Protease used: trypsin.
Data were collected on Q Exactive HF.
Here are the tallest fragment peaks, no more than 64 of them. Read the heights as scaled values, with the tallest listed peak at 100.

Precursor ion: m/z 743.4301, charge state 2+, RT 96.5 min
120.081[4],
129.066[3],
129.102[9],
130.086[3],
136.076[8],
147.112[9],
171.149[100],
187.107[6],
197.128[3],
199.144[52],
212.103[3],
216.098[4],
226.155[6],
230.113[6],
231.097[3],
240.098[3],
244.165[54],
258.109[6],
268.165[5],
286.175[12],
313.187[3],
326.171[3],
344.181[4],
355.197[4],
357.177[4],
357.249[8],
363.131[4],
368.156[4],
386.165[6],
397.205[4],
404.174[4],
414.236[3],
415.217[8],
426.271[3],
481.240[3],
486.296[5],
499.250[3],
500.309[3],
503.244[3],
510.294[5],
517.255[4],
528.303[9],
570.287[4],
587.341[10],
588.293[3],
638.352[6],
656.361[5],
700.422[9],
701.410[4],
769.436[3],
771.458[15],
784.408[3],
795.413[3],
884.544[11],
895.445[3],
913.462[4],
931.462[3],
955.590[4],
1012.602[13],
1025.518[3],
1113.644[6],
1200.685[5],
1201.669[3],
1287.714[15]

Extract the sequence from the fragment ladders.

From precursor m/z 743.4301 and charge 2+, the neutral mass comes to 1484.846 Da.

Start at 19.018 (water plus a proton) and follow the y series from the C-terminus:
y1 147.112: +128.094 = K
y2 244.165: +97.053 = P
y3 357.249: +113.084 = L/I
y4 486.296: +129.047 = E
y5 587.341: +101.045 = T
y6 700.422: +113.081 = L/I
y7 771.458: +71.036 = A
y8 884.544: +113.086 = L/I
y9 955.590: +71.046 = A
y10 1012.602: +57.012 = G
y11 1113.644: +101.042 = T
y12 1200.685: +87.041 = S
y13 1287.714: +87.029 = S
From the last y ion up to MH+: 198.14 = a gap consistent with V + V

The b-ion series, read from the N-terminus, with a start of 1.007 (one proton):
b2 199.144: +198.137 = a gap consistent with V + V
b3 286.175: +87.031 = S

Together the steps give <gap 198.137>SSTGALALTELPK, with each open stretch written as its mass. L is written for L/I.

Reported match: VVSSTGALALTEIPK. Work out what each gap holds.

VV weighs 198.137, for the gap of 198.137.
Calculated mass 1484.845 Da; observed 1484.846 Da.

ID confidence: 0.99
Marked peaks: 129.066: int(GA), 129.102: y(1)-H2O, 130.086: y(1)-NH3, 147.112: y(1), 171.149: a(2), 187.107: int(VS), 199.144: b(2), 212.103: int(TGA-H2O), 226.155: y(2)-H2O, 230.113: int(TGA), 231.097: int(TE), 244.165: y(2), 268.165: b(3)-H2O, 286.175: b(3), 313.187: int(GALA), 326.171: int(LTE-H2O), 344.181: int(LTE), 355.197: b(4)-H2O, 357.249: y(3), 415.217: int(ALTE), 486.296: y(4), 587.341: y(5), 700.422: y(6), 771.458: y(7), 884.544: y(8), 955.590: y(9), 1012.602: y(10), 1113.644: y(11), 1200.685: y(12), 1287.714: y(13)